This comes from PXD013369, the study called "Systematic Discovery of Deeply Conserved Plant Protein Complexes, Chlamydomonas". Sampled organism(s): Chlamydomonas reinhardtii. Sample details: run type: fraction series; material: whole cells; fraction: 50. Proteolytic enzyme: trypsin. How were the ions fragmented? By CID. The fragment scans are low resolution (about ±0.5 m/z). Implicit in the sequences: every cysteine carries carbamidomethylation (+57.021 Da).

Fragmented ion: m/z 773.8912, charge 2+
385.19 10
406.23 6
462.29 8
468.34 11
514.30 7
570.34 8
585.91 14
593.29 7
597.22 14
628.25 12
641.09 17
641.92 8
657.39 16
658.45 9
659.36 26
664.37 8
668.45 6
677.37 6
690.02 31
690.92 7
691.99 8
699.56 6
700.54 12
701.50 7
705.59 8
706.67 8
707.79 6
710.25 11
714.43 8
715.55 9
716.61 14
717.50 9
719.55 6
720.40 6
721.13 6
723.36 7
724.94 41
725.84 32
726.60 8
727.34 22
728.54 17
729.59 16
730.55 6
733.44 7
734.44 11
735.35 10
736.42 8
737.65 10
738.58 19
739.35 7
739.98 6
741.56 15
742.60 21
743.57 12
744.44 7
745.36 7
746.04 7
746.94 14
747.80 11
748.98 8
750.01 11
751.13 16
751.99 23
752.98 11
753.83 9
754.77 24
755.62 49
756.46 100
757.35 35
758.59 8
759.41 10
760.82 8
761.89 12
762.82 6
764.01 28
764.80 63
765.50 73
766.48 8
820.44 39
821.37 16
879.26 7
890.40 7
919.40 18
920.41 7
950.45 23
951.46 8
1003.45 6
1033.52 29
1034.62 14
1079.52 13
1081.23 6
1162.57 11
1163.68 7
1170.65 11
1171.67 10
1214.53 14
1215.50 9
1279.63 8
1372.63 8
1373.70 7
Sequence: FTQHNVYSGQPLR [99%]
Chemical formula: C69H103N21O20
Error: -0.6 ppm
Explained intensity: 24%
Bond coverage: 9 of 12
Precursor neutral mass: 1545.768 Da
Order taken from the database: T2-Q3, G9-Q10, P11-L12
Assignments: p-H2O²⁺ at 764.80, y(7) at 820.44, y(9) at 1033.52, b(6) at 727.34, y(8) at 919.40, y(6) at 657.39, y(7) 13C at 821.37, y(9) 13C at 1034.62, y(10)²⁺ at 585.91, y(12)²⁺ at 700.54, b(5) at 628.25, b(10) at 1162.57, b(6)-NH3 at 710.25, y(10) at 1170.65, y(3) at 385.19, y(6) 13C at 658.45, b(12) at 1372.63, y(5) at 570.34, b(10) 13C at 1163.68, b(4) at 514.30, y(8) 13C at 920.41, b(7) at 890.40, b(12) 13C at 1373.70